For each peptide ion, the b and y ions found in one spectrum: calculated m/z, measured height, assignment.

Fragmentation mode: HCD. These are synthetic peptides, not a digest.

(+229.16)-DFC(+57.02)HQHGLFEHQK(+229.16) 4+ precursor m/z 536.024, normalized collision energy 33
252.671 7 y2 2+
321.200 48 y3 2+
345.197 9 b1
376.276 92 y1
385.722 7 y4 2+
395.181 19 b4 2+
408.894 19 y8 3+
459.210 54 b5 2+
492.266 6 b2
497.267 8 y10 3+
500.901 8 b10 3+
504.334 100 y2
515.798 12 y6 2+
527.740 24 b6 2+
544.309 50 y7 2+
546.588 34 b11 3+
556.251 24 b7 2+
589.274 18 b12 3+
599.633 12 y12 3+
612.838 93 y8 2+
641.393 21 y3
652.296 37 b3
676.867 6 y9 2+
686.327 20 b9 2+
745.397 5 y10 2+
750.848 83 b10 2+
770.436 5 y4
789.355 28 b4
819.378 17 b11 2+
917.414 15 b5

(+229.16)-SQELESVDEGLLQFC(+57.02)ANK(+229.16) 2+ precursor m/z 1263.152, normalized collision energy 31
376.276 33 y1
445.261 10 b2
490.319 12 y2
561.356 10 y3
574.303 40 b3
687.387 27 b4
721.386 48 y4
816.430 81 b5
868.455 42 y5
903.462 29 b6
996.513 50 y6
1002.531 31 b7
1109.598 38 y7
1117.557 100 b8
1246.600 33 b9
1279.703 50 y9
1303.621 10 b10
1408.746 52 y10
1416.706 25 b11
1523.773 42 y11
1529.790 23 b12
1657.848 23 b13
1709.873 12 y13
1804.917 8 b14
1838.916 10 y14
1952.000 12 y15

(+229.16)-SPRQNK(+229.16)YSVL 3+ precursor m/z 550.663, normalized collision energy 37
132.102 27 y1
231.170 32 y2
285.682 55 b3 2+
317.202 75 b1
318.202 10 y3
349.711 13 b4 2+
406.732 14 b5 2+
570.356 12 b3
666.893 18 b7 2+
667.393 100 y9 2+
710.409 23 b8 2+
838.524 16 y5
952.567 12 y6
1080.625 10 y7

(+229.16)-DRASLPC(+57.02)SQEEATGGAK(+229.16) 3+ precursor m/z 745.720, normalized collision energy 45
224.160 2 y2 2+
251.153 22 b2 2+
286.671 7 b3 2+
330.187 36 b4 2+
345.197 33 b1
376.276 100 y1
386.729 24 b5 2+
435.256 34 b6 2+
447.313 37 y2
504.334 47 y3
515.271 42 b7 2+
558.787 22 b8 2+
561.356 98 y4
572.335 6 b3
622.816 33 b9 2+
659.367 20 b4
662.403 47 y5
687.338 26 b10 2+
733.441 25 y6
751.859 12 b11 2+
772.451 25 b5
787.378 1 b12 2+
862.483 10 y7
869.504 3 b6
991.526 5 y8
1029.535 3 b7
1116.567 6 b8
1244.625 2 b9
1373.668 2 b10
1502.711 1 b11

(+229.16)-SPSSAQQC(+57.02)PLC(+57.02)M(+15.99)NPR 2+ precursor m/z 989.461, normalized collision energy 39
175.119 11 y1
272.172 32 y2
317.202 100 b1
386.215 15 y3
414.255 1 b2
501.287 13 b3
533.250 2 y4
588.319 20 b4
659.356 19 b5
693.281 1 y5
787.415 22 b6
903.418 5 y7
915.473 30 b7
1063.448 3 y8
1075.504 20 b8
1191.507 1 y9
1285.641 4 b10
1445.672 1 b11

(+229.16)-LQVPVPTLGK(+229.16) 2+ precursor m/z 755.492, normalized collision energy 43
343.254 45 b1
372.744 1 y5 2+
376.276 9 y1
433.297 22 y2
471.313 100 b2
546.381 13 y3
570.381 33 b3
647.429 5 y4
667.434 5 b4
744.482 61 y5
766.502 9 b5
843.550 5 y6
940.603 22 y7
1039.671 2 y8

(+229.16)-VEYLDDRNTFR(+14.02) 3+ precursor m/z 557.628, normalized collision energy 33
189.135 7 y1
329.239 3 b1
336.203 1 y2
354.201 18 y5 2+
411.714 100 y6 2+
437.251 1 y3
458.281 6 b2
469.228 1 y7 2+
551.294 4 y4
560.795 2 b7 2+
607.302 3 y9 2+
621.345 7 b3
668.341 2 b9 2+
671.823 2 y10 2+
734.429 2 b4
741.875 2 b10 2+
849.456 21 b5
964.482 2 b6

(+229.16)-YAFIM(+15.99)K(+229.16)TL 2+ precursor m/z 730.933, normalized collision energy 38
233.150 1 y2
393.234 100 b1
464.271 78 b2
590.407 27 y3
611.339 70 b3
614.862 5 b6 2+
665.386 5 b7 2+
724.423 39 b4
737.443 6 y4
850.527 3 y5
871.459 3 b5
997.595 3 y6
1068.632 4 y7